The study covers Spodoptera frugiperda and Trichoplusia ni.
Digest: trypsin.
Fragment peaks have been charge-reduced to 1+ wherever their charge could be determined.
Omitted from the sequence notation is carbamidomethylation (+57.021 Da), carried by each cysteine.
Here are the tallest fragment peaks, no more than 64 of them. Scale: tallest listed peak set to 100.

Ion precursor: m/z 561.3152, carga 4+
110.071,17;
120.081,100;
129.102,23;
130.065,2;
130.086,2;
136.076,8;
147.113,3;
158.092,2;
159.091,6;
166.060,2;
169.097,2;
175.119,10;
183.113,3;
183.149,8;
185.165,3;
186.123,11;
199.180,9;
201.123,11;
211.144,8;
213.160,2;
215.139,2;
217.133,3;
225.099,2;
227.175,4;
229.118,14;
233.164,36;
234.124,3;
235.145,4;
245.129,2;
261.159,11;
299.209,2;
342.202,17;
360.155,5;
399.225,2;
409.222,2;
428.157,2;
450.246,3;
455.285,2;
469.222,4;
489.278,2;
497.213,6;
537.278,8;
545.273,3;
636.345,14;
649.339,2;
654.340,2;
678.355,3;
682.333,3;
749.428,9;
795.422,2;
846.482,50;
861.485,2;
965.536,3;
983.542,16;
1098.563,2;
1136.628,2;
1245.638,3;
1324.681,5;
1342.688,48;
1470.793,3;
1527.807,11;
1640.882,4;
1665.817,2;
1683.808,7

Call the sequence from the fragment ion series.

Charge 4+ and m/z 561.3152 put the neutral mass of the precursor at 2241.232 Da.

Starting from water plus a proton (19.018), the y series reads from the C-terminus:
y1 175.119: +156.101 = R
y3 409.222: +234.103 = tentatively A + Y, or F + S, or H + P, order unknown
y4 537.278: +128.056 = Q
y5 636.345: +99.067 = V
y6 749.428: +113.083 = L/I
y7 846.482: +97.054 = P
y8 983.542: +137.060 = H
y9 1098.563: +115.021 = D
y10 1245.638: +147.075 = F
y11 1342.688: +97.050 = P
y12 1470.793: +128.105 = K
y13 1527.807: +57.014 = G
y14 1640.882: +113.075 = L/I
Delta mass, final y ion to intact peptide (MH+): 601.36 = residues left unassigned

Together the steps give (601.36 Da)LGKPFDHPLVQ(234.103 Da)R, with each open stretch written as its mass. L stands for leucine or isoleucine, which have the same mass.

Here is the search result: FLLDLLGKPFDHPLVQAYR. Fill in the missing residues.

FLLDL weighs 601.348, for the gap of 601.36.
AY weighs 234.100, for the gap of 234.103.
Calculated mass 2241.231 Da; observed 2241.232 Da.

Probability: 99%
Annotated peaks:
110.071: immonium H
120.081: immonium F
136.076: immonium Y
158.092: y1-NH3
175.119: y1
183.149: internal PL-CO
185.165: internal LV-CO
186.123: internal GK
199.180: internal LL-CO
201.123: internal LD-CO
211.144: internal PL
213.160: internal LV
217.133: internal PF-CO
227.175: internal LL
229.118: internal LD
233.164: a2
245.129: internal PF
261.159: b2
299.209: internal LGK
342.202: internal LLD
360.155: internal PFD
399.225: internal DLLG
409.222: y3
455.285: internal LLDL
497.213: internal PFDH
537.278: y4
636.345: y5
749.428: y6
846.482: y7
983.542: y8
1098.563: y9
1245.638: y10
1324.681: y11-H2O
1342.688: y11
1470.793: y12
1527.807: y13
1640.882: y14